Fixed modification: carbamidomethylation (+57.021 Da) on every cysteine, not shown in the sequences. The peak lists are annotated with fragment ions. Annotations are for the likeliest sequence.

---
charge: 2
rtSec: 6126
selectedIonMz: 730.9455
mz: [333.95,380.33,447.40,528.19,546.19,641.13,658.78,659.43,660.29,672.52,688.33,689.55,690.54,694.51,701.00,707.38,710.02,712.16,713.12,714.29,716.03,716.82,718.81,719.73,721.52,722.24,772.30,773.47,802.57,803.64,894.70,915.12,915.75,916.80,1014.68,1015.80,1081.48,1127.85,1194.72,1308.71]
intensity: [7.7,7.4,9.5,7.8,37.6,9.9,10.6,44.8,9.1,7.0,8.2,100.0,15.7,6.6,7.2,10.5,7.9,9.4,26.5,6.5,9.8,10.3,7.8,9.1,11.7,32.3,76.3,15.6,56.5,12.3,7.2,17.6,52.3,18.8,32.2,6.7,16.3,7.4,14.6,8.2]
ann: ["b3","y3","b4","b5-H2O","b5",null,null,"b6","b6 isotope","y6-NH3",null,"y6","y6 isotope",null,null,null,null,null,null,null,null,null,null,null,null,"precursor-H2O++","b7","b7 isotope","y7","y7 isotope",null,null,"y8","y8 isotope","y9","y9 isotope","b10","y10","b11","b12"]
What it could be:
* DSMLVLLPVLLNK[+6.0201] 99%
Modified residues: a heavy SILAC label on K13 | Calculated mass: 1459.8780 Da | Mass error: -1.0 ppm | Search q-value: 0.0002 | Protein match: Syntaxin-binding protein 3 (Stxbp3, Q60770)

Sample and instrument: The origin of the sample is Mus musculus. Sample details: strain: TtT/GF; material: cultured cells; silac mix: vehicle (light) and SB431542 TGFβ receptor I inhibitor (heavy); fraction: fraction 23. Proteins were proteolysed with trypsin. These spectra were measured on LTQ Orbitrap. Fragment masses are of low resolution, good to about 0.5 m/z.